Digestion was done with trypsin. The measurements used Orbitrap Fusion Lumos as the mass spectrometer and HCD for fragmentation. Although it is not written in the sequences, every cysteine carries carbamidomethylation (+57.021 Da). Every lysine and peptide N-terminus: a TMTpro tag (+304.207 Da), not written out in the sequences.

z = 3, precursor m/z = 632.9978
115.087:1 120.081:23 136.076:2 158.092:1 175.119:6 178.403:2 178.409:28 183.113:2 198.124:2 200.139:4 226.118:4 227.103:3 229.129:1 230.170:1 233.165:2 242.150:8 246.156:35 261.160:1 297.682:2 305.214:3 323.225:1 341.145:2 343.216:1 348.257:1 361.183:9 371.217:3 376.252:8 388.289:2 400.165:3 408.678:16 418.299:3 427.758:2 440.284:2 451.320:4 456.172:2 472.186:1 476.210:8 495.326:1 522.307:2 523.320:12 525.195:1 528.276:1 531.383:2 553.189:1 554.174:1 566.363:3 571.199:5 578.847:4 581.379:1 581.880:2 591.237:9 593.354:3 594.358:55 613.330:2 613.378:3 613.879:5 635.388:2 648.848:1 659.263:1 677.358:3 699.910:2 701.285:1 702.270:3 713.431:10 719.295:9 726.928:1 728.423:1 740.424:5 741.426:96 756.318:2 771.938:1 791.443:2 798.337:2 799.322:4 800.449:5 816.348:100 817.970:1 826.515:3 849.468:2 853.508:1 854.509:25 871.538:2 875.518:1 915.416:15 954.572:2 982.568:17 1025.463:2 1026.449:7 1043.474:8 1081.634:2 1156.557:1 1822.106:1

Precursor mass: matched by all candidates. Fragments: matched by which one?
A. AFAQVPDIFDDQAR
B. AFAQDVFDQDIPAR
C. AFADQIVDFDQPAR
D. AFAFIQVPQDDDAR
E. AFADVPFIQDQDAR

D (AFAFIQVPQDDDAR). Looking at matched b and y ions, we get 5 for A, 5 for B, 5 for C, 18 for D and 6 for E.

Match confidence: 0.99
Fragment assignments: 175.119 [y1] | 246.156 [y2] | 361.183 [y3] | 476.210 [y4] | 591.237 [y5] | 719.295 [y6] | 816.348 [y7] | 408.678 [y7^2+] | 915.416 [y8] | 1043.474 [y9] | 1156.557 [y10] | 376.252 [b1] | 523.320 [b2] | 594.358 [b3] | 741.426 [b4] | 854.509 [b5] | 982.568 [b6] | 1081.634 [b7] | 158.092 [y1-NH3] | 229.129 [y2-NH3] | 701.285 [y6-H2O] | 702.270 [y6-NH3] | 798.337 [y7-H2O] | 799.322 [y7-NH3] | 400.165 [y7-NH3^2+] | 1025.463 [y9-H2O] | 1026.449 [y9-NH3] | 348.257 [a1] | 495.326 [a2] | 566.363 [a3] | 713.431 [a4] | 826.515 [a5] | 954.572 [a6] | 198.124 [internal PQ-CO] | 226.118 [internal PQ] | 233.165 [internal FI-CO] | 242.150 [internal IQ] | 261.160 [internal FI] | 341.145 [internal PQD] | 456.172 [internal PQDD] | 571.199 [internal PQDDD] | 120.081 [imm. F] | 305.214 [whole tag]